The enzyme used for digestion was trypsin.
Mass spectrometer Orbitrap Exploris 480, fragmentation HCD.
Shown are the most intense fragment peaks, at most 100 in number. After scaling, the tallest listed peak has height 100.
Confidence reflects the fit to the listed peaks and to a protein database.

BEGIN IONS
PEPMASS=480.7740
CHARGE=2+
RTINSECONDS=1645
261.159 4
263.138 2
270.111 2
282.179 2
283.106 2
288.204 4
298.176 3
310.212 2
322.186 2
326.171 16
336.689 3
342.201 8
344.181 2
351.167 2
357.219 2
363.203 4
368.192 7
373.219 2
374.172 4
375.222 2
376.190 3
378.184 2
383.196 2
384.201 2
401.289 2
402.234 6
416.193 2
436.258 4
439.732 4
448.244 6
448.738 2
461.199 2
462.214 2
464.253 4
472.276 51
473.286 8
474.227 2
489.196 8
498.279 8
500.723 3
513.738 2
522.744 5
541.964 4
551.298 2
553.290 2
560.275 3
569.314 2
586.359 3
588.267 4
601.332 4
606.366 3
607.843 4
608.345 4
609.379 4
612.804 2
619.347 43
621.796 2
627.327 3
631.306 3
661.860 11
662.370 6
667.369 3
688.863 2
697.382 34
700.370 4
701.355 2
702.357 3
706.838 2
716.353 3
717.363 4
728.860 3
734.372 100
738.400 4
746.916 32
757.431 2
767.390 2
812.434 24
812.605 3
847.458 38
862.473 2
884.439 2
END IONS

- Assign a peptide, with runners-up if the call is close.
  LLDFPEVK (98%)

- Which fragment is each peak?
  * 734.372 = y6
* 472.276 = y4
* 619.347 = y5
* 847.458 = y7
* 326.171 = int(PEV)
* 342.201 = b3
* 489.196 = int(DFPE)
* 374.172 = int(FPE)
* 601.332 = y5-H2O
* 716.353 = y6-H2O
* 375.222 = y3
* 357.219 = y3-H2O

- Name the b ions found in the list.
  b3.

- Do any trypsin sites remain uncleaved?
  None were missed.

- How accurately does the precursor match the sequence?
  Since the calculated m/z is 480.7737, the error works out to +0.7 ppm.

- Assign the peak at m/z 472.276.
  m/z 472.276 is labelled y4, which refers to the last 4 residues (PEVK), charge 1+.